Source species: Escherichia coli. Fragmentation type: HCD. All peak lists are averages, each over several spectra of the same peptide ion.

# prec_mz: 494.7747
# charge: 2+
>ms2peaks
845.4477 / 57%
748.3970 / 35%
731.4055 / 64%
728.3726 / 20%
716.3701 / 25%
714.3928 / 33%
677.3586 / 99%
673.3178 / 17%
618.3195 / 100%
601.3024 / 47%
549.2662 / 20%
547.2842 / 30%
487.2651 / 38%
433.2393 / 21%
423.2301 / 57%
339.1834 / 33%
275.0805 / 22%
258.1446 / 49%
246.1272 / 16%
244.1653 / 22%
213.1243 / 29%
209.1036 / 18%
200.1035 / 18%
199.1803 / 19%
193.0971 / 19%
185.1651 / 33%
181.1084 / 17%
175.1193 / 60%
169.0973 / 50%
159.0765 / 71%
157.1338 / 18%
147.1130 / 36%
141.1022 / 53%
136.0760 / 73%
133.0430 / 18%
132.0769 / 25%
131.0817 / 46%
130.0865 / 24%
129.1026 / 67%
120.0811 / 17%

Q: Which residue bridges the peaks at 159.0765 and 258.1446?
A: A residue mass of 99.0684, that of valine (V), matches the observed gap of 99.0681.

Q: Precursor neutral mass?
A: The neutral mass is 987.535 Da, from (m/z − 1.00728) × 2.

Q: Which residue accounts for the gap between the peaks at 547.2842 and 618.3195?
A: gap=71.0353; residue=alanine (A); residue mass=71.0371

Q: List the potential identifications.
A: SAVIANAQSK
ID confidence: firm
Runners-up: n/a

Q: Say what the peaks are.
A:
147.1130 y1
433.2393 y4
547.2842 y5
618.3195 y6
731.4055 y7
159.0765 b2
258.1446 b3
129.1026 y1-H2O
130.0865 y1-NH3
131.0817 a2

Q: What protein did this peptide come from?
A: Uncharacterized protein YhfS (yhfS, P45545), residues 270 to 279.

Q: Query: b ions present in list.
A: b2 and b3.